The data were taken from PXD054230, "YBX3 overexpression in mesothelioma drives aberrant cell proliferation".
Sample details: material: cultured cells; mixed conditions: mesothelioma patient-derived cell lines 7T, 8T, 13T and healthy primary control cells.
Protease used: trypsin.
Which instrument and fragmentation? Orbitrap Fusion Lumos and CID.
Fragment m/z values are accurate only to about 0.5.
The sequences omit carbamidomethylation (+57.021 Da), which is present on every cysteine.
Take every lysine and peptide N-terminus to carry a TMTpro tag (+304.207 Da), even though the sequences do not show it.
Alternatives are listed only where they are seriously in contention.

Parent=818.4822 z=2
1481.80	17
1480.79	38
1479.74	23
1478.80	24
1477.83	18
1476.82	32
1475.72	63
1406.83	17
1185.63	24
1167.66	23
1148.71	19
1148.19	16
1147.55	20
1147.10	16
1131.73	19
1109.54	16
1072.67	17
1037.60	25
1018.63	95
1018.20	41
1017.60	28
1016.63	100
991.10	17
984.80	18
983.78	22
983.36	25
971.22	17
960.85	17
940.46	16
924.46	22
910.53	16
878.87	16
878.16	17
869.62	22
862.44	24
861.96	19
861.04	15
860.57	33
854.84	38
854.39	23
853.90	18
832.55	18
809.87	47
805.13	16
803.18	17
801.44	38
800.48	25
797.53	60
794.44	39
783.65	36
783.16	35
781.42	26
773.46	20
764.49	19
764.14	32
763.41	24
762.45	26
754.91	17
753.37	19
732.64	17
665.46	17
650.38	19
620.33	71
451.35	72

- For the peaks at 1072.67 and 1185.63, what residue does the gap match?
  The step is 112.96; leucine or isoleucine (L/I) has residue mass 113.08 and matches it.

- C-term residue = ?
  K, that is, lysine.

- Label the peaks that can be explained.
  451.35 (y1), 665.46 (y3), 869.62 (y5), 1016.63 (y6), 1131.73 (y7), 620.33 (b3), 1072.67 (b7), 1185.63 (b8), 1167.66 (b8-H2O), 809.87 (precursor-H2O^2+), 1017.60 (y6 isotope)

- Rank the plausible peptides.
  SLDFGFTIK
Probability: 0.99

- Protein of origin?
  LIM domain only protein 7 (LMO7, Q8WWI1), residues 1052 to 1060.